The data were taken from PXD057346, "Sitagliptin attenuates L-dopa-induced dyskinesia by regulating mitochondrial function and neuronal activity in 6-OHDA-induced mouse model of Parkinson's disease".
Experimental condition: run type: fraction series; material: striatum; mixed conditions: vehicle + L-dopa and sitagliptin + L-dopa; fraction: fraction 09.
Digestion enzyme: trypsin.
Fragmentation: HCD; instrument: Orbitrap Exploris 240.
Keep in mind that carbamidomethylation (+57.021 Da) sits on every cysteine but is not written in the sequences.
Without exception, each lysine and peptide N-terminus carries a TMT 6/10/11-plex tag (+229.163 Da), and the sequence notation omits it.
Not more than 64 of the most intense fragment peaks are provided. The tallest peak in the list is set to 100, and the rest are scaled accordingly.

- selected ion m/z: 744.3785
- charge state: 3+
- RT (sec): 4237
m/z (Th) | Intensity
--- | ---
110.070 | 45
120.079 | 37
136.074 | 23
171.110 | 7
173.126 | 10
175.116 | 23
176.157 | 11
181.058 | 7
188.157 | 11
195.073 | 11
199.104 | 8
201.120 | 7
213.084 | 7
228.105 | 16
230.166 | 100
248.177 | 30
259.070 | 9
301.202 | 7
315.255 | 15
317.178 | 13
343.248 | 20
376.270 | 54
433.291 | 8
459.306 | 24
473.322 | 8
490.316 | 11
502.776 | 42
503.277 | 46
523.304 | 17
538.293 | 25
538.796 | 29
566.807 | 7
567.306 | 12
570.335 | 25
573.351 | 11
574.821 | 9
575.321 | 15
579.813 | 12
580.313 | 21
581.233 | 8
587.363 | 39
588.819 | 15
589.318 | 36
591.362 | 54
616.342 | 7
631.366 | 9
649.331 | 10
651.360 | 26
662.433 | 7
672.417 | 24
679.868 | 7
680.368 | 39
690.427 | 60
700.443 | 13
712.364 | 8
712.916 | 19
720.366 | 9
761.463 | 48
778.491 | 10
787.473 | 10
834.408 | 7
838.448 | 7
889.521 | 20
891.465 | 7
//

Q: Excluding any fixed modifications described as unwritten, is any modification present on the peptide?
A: Yes, this peptide carries oxidation on M7 and oxidation on M14.

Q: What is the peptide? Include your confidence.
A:
* IFTVAQM(+15.99)DDNSIQM(+15.99)K, confident, 99%

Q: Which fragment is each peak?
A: tag ion = 230.166, b4 = 690.427, y1 = 376.270, b3 = 591.362, b5 = 761.463, y3-CH4SO = 587.363, imm(F) = 120.079, y3 = 651.360, y2-CH4SO = 459.306, b4-H2O = 672.417, b6 = 889.521, b1 = 343.248, y2 = 523.304, a1 = 315.255, y4-CH4SO = 700.443, b3-H2O = 573.351, b2 = 490.316, y5-CH4SO = 787.473, a4 = 662.433

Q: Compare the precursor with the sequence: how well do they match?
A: A theoretical m/z of 744.3866 puts the error at -10.9 ppm.